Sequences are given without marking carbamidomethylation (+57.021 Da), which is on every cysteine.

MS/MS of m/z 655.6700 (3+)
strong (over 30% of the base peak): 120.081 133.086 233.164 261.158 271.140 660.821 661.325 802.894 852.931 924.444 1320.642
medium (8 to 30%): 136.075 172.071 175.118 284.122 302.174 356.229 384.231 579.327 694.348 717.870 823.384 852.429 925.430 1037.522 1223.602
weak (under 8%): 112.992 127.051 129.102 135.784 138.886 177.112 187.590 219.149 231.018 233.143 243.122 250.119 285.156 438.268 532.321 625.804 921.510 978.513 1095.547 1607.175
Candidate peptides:
1) LFVGNLPADITEDEFKR as its M+1 isotope [70%]
2) LFVGN(+0.98)LPADITEDEFKR [20%]
Organism: Homo sapiens
Explained peaks, assuming the first: 120.081 is immonium F | 172.071 is GN internal | 175.118 is y_1 | 233.164 is a_2 | 261.158 is b_2 | 271.140 is VGN internal | 284.122 is PAD internal | 285.156 is GNL internal | 579.327 is y_4 | 660.821 is y_11^2 | 661.325 is y_11^2+i | 694.348 is y_5 | 802.894 is y_14^2 | 823.384 is y_6 | 852.429 is y_15^2 | 852.931 is y_15^2+i | 924.444 is y_7 | 1037.522 is y_8 | 1320.642 is y_11

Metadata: Source organism: Homo sapiens. Digestion enzyme: trypsin. MS/MS fragmentation: HCD.